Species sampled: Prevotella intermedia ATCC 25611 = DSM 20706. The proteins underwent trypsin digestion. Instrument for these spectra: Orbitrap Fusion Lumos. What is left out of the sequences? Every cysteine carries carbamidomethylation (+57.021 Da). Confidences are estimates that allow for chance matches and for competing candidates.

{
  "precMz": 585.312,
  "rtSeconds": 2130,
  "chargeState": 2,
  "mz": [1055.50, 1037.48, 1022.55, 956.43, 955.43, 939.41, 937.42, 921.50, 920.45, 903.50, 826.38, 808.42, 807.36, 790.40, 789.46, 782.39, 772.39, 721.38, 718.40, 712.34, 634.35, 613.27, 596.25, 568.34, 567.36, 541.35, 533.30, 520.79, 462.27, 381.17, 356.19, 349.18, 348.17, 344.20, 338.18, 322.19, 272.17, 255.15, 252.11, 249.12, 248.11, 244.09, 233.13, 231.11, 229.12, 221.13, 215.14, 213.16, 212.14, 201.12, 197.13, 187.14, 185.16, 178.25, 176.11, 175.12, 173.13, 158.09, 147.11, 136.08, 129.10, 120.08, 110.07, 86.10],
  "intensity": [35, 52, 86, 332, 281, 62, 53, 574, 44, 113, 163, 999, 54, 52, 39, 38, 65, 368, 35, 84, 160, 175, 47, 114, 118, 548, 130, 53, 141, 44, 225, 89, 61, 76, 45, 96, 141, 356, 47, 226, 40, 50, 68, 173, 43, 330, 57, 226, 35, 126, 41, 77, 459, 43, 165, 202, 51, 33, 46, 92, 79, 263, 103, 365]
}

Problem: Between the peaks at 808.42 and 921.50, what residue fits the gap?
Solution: gap=113.08; residue=leucine or isoleucine (L/I); residue mass=113.08

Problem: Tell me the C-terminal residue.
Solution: Arginine, i.e. R.

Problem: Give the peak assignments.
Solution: 86.10 immonium L/I; 120.08 immonium F; 158.09 y1-NH3; 173.13 internal-IS-CO; 175.12 y1; 187.14 internal-TI-CO; 197.13 internal-TI-H2O; 201.12 internal-IS; 215.14 internal-TI; 221.13 a2; 231.11 b2-H2O; 249.12 b2; 344.20 b3-H2O; 349.18 y3; 462.27 y4; 533.30 y5; 634.35 y6; 721.38 y7; 808.42 y8; 921.50 y9; 1022.55 y10

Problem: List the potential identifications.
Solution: {"FTISSTALSSR": "99%"}